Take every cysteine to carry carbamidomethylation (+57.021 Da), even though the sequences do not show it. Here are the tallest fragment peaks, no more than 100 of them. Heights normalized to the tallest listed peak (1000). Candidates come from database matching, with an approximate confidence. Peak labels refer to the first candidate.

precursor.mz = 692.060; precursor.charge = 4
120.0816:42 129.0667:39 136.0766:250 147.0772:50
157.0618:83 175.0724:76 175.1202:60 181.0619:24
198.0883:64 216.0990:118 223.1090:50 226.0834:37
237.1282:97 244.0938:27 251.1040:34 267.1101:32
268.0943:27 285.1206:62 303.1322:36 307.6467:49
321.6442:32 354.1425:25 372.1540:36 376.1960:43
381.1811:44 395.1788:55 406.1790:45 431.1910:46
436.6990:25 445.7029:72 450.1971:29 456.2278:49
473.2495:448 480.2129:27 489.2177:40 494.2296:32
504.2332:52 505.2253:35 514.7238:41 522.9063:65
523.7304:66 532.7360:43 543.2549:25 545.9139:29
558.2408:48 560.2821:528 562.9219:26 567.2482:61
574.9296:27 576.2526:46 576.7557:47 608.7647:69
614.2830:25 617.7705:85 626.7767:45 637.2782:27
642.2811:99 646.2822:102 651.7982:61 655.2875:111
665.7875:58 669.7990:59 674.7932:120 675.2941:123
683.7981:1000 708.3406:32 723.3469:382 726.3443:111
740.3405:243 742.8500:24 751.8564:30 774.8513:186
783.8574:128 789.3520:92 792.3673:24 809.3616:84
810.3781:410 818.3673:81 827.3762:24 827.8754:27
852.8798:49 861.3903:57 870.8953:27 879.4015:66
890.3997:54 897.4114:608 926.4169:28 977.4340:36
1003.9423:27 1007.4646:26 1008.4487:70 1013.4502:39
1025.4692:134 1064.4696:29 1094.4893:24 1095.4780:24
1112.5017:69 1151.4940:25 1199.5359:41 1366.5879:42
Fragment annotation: 175.12 y1 +R | 376.20 y3 +SN | 473.25 y4 +P | 237.13 y4++ | 560.28 y5 +S | 723.35 y6 +Y | 810.38 y7 +S | 897.41 y8 +S | 1025.47 y9 +Q | 1112.50 y10 +S | 1199.54 y11 +S | 505.23 b4 | 642.28 b5 +H | 321.64 b5++ | 789.35 b6 +F | 395.18 b6++ | 890.40 b7 +T | 445.70 b7++ | 977.43 b8 +S | 489.22 b8++ | 1064.47 b9 +S | 532.74 b9++ | 1151.49 b10 +S | 576.25 b10++ | 626.78 b11++ +T | 655.29 b12++ +G | 1366.59 b13 +G | 683.80 b13++ | 740.34 b14++ +L | 783.86 b15++ +S | 522.91 b15+++ | 827.38 b16++ +S | 870.90 b17++ +S | 456.23 y4-NH3 | 543.25 y5-NH3 | 792.37 y7-H2O | 879.40 y8-H2O | 1007.46 y9-H2O | 1008.45 y9-NH3 | 504.23 y9-H2O++ | 1094.49 y10-H2O | 1095.48 y10-NH3 | 436.70 b7-H2O++ | 480.21 b8-H2O++ | 523.73 b9-H2O++ | 567.25 b10-H2O++ | 617.77 b11-H2O++ | 646.28 b12-H2O++ | 674.79 b13-H2O++ | 774.85 b15-H2O++ | 818.37 b16-H2O++ | 614.28 a5 | 147.08 int. SS-CO | 157.06 int. SS-H2O | 175.07 int. SS | 198.09 int. SQ-H2O | 216.10 int. SQ | 223.11 int. SY-CO | 251.10 int. SY | 285.12 int. SSQ-H2O | 303.13 int. SSQ | 120.08 immonium F | 136.08 immonium Y | 576.76 b10++ iso1 | 675.29 b13-H2O++ iso1 | 827.88 b16++ iso1
Putative IDs:
#1 RSNM(ox)HFTSSSTGGLSSSQSSYSPSNR (near certain)
PTMs: oxidation on M4 | Calculated mass: 2764.2107 Da | Share of listed intensity explained: 84% | Bond coverage: 21 of 25 | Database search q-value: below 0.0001 | Observed mass: 2764.211 Da

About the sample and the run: The proteins had been digested by trypsin. Note that the data were acquired on Orbitrap Exploris 480 with HCD fragmentation.